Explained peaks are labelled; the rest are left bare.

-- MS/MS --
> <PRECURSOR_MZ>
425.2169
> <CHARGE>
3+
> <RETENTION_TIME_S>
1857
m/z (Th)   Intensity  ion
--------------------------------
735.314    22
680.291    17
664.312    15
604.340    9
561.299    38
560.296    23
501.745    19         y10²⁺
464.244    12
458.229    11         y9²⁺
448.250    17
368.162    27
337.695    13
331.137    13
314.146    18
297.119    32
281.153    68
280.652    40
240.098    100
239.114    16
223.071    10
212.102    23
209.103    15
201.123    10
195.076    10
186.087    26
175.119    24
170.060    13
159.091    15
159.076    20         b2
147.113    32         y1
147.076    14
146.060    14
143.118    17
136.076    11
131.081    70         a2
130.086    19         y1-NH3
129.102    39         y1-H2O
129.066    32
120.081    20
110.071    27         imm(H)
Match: SALSSGDHSSVVK (90%)
Formula: C52H88N16O21
Calculated mass: 1272.6310 Da
Precursor error: -1.7 ppm
Precursor neutral mass: 1272.629 Da
Order not fixed by the main ion series: S1-A2, S5-V12

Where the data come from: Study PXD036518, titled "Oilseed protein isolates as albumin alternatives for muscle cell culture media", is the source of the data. The protease here was trypsin. Precursors were fragmented using HCD; instrument: Orbitrap Exploris 480.